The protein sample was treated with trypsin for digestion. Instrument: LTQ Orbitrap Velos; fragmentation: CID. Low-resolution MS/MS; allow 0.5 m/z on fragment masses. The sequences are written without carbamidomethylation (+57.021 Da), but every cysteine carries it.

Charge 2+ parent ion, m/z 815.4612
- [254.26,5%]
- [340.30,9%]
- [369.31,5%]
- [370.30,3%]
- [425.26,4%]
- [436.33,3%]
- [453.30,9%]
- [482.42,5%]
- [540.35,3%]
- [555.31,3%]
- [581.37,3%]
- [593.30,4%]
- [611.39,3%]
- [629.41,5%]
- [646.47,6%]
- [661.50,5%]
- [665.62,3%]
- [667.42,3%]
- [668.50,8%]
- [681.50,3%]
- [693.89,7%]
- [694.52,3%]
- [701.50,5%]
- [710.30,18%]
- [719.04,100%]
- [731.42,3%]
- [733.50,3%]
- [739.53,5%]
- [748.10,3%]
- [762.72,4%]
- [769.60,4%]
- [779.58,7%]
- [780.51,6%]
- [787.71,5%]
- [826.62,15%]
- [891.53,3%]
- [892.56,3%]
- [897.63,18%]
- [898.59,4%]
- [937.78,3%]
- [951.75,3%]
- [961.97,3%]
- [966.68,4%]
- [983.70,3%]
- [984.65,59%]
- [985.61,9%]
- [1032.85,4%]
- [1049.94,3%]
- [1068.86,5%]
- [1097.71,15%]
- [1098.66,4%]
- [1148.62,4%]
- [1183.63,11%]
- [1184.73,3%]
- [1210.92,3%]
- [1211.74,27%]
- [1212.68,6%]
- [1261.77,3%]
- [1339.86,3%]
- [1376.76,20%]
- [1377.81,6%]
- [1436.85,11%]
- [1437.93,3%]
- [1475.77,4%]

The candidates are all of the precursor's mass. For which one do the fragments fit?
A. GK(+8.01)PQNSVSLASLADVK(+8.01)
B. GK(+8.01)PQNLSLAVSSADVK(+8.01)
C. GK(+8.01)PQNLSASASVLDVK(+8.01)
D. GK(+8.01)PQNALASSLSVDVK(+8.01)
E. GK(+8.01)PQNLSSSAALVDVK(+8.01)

C, that is, GK(+8.01)PQNLSASASVLDVK(+8.01). Matched b and y ion counts: 10 for A, 14 for B, 22 for C, 13 for D and 16 for E.

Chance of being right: 99%
Ion assignments: 719.04 (y14++), 984.65 (y10), 1211.74 (y12), 1376.76 (b14), 897.63 (y9), 1097.71 (y11), 826.62 (y8), 1436.85 (y14), 985.61 (y10 iso1), 668.50 (y6), 1377.81 (b14 iso1), 1212.68 (y12 iso1), 646.47 (b6), 739.53 (y7), 254.26 (y2), 629.41 (b6-NH3), 482.42 (y4), 369.31 (y3), 1475.77 (b15), 966.68 (y10-H2O), 1148.62 (b12), 1098.66 (y11 iso1), 898.59 (y9 iso1), 733.50 (b7), 1437.93 (y14 iso1), 1261.77 (b13), 581.37 (y5), 891.53 (b9), 1339.86 (y13)